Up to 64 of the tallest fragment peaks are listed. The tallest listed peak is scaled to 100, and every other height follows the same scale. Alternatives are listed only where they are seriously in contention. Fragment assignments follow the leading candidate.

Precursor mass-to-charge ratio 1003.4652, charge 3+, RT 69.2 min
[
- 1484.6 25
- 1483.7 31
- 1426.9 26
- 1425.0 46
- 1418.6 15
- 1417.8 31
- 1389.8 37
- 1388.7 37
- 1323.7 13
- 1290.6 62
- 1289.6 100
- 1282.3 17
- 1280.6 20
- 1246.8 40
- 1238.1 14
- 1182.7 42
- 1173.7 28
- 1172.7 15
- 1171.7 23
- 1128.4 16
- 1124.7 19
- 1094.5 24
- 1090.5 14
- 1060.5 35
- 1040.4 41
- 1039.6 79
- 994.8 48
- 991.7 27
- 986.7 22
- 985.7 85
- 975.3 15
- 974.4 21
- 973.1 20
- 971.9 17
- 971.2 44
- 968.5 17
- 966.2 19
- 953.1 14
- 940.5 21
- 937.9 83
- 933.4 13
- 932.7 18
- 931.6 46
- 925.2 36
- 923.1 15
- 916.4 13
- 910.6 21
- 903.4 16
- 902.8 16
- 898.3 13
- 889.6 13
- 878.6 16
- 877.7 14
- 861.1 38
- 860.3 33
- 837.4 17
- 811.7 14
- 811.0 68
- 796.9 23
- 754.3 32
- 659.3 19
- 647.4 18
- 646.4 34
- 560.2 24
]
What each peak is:
646.4 → y6
931.6 → y9
1060.5 → y10
1289.6 → y12
1388.7 → y13
985.7 → y18 2+
1128.4 → y20 2+
754.3 → b4
940.5 → b5
1483.7 → b10
811.0 → b11 2+
860.3 → b12 2+
1039.6 → b15 2+
1124.7 → b17 2+
1246.8 → b19 2+
1282.3 → b20 2+
1417.8 → b23 2+
1323.7 → b21-H2O 2+
647.4 → y6 iso1
932.7 → y9 iso1
1290.6 → y12 iso1
1389.8 → y13 iso1
1484.6 → b10 iso1
Match: [+304.2071]-C[+45.9877]NGEWVSQNDHVTQEGLDEATGLR 99%
Share of listed intensity explained: 48%
Bond coverage: 13 of 23
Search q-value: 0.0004
Protein match: Netrin receptor UNC5B (UNC5B, Q8IZJ1)
Location: 81-104
Organism: Homo sapiens
Precursor neutral mass: 3007.374 Da

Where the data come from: The sample was taken from Homo sapiens. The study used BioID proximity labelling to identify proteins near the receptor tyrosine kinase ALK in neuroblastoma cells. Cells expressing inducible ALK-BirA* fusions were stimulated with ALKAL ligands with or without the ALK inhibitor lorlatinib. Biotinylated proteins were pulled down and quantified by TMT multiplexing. Conditions of this sample: strain: neuroblastoma cell line expressing inducible ALK-BirA*; material: cells; extract: streptavidin pull-down of biotinylated proteins. Digestion of the proteins employed trypsin. Setup: Orbitrap Fusion Lumos, CID. Fragments were measured at unit resolution, so match them within 0.5 m/z.